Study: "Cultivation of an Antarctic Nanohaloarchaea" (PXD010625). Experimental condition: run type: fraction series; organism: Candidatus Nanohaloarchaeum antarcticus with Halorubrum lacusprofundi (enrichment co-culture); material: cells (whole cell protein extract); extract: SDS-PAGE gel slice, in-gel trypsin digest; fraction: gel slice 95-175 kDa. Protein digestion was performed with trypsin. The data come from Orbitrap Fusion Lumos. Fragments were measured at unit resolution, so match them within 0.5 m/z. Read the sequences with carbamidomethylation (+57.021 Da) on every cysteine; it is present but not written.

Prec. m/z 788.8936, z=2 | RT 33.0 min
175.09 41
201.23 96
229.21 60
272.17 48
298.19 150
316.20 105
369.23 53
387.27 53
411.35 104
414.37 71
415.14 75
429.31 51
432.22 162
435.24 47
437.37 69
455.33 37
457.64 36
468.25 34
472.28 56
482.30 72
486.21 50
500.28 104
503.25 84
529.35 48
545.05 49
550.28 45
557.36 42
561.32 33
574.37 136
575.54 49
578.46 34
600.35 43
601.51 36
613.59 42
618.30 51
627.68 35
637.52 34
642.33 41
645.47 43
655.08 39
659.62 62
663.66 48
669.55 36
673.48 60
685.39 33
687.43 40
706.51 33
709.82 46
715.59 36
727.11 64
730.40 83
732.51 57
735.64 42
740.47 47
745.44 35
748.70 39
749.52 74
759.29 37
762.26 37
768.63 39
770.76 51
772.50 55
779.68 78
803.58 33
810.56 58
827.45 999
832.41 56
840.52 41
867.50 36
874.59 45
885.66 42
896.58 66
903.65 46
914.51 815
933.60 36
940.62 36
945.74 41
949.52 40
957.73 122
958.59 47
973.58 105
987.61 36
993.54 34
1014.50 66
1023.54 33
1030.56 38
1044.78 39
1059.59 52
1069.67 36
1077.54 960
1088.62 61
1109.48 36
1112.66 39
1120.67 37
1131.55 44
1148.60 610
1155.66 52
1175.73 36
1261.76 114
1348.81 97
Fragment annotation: 175.09 y1 +R, 432.22 y3 +PC, 503.25 y4 +A, 574.37 y5 +A, 673.48 y6 +V, 730.40 y7 +G, 827.45 y8 +P, 914.51 y9 +S, 1077.54 y10 +Y, 1148.60 y11 +A, 1261.76 y12 +L, 1348.81 y13 +S, 229.21 b2 +DL, 316.20 b3 +S, 429.31 b4 +L, 500.28 b5 +A, 486.21 y4-NH3, 896.58 y9-H2O, 1059.59 y10-H2O, 1131.55 y11-NH3, 298.19 b3-H2O, 411.35 b4-H2O, 482.30 b5-H2O, 201.23 a2, 472.28 a5, 575.54 y5 iso1
Peptide matches:
  DLSLAYSPGVAAPCR, 0.99
Modified residues: only the fixed ones
Chemical formula: C68H109N19O22S
Share of listed intensity explained: 60%
Order not shown by the fragments: D1-L2, P13-C14